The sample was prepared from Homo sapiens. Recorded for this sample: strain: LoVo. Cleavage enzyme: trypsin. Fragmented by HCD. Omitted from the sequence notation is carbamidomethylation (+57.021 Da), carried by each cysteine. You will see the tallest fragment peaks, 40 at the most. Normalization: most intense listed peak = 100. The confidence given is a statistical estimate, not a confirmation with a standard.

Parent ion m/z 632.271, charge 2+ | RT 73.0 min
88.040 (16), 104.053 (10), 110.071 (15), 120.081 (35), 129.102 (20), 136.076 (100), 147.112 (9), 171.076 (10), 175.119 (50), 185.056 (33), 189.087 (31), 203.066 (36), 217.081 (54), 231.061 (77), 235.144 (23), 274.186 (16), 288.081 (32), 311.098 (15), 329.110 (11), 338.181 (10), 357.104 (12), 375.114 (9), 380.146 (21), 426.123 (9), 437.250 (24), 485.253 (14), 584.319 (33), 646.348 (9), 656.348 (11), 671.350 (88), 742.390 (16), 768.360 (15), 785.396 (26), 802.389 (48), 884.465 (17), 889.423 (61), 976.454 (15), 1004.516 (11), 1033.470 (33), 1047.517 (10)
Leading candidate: DDGSSMSFYVR
Conf.: 99%
Molecular formula: C53H78N14O20S; Theoretical neutral mass: 1262.5238 Da; Explained intensity: 64%; Neutral mass: 1262.527 Da
Assignments: 175.119 (y1), 274.186 (y2), 437.250 (y3), 584.319 (y4), 671.350 (y5), 802.389 (y6), 889.423 (y7), 976.454 (y8), 1033.470 (y9), 231.061 (b2), 288.081 (b3), 375.114 (b4), 357.104 (b4-H2O), 88.040 (a1), 203.066 (a2), 104.053 (immonium M), 120.081 (immonium F), 136.076 (immonium Y)